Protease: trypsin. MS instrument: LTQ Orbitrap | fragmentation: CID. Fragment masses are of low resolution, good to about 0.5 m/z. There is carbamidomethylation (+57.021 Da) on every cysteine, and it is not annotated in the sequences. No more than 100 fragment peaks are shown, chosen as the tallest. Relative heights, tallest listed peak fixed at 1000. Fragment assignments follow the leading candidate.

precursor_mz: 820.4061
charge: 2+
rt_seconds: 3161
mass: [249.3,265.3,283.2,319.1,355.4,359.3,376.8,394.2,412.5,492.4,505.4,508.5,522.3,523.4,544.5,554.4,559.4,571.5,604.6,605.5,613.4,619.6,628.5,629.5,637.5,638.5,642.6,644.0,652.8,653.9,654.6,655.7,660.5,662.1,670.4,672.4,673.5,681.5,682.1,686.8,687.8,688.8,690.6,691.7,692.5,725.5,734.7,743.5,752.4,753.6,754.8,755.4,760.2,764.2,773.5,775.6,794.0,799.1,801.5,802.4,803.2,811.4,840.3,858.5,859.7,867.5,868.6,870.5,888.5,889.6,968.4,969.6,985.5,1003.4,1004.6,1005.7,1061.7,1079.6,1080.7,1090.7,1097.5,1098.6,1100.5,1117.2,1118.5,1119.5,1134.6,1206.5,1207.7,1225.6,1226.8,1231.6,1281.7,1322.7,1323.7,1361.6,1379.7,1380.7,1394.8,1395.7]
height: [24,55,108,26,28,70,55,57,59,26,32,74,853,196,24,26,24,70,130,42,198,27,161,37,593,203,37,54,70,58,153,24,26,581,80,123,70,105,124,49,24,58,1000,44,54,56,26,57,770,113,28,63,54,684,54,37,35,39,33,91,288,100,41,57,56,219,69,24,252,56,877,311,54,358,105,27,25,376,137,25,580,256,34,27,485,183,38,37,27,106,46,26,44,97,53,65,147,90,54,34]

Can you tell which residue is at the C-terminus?
R, that is, arginine.

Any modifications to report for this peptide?
None.

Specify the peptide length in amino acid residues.
It contains 14 residues.

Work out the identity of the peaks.
359.3	y3
522.3	y4
637.5	y5
752.4	y6
867.5	y7
968.4	y8
1097.5	y9
1225.6	y10
613.4	y10²⁺
1322.7	y11
662.1	y11²⁺
1379.7	y12
690.6	y12²⁺
764.2	y13²⁺
672.4	b6
773.5	b7
888.5	b8
1003.4	b9
1118.5	b10
1281.7	b11
1394.8	b12
1361.6	y12-H2O
681.5	y12-H2O²⁺
755.4	b7-H2O
870.5	b8-H2O
985.5	b9-H2O
1100.5	b10-H2O
811.4	prec-H2O²⁺
523.4	y4 M+1
638.5	y5 M+1
673.5	b6 M+1
753.6	y6 M+1
868.6	y7 M+1
889.6	b8 M+1
1004.6	b9 M+1
1098.6	y9 M+1
1119.5	b10 M+1
1226.8	y10 M+1
1323.7	y11 M+1
1380.7	y12 M+1
1395.7	b12 M+1

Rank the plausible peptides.
1) IFGPKETDDDYIAR, 0.99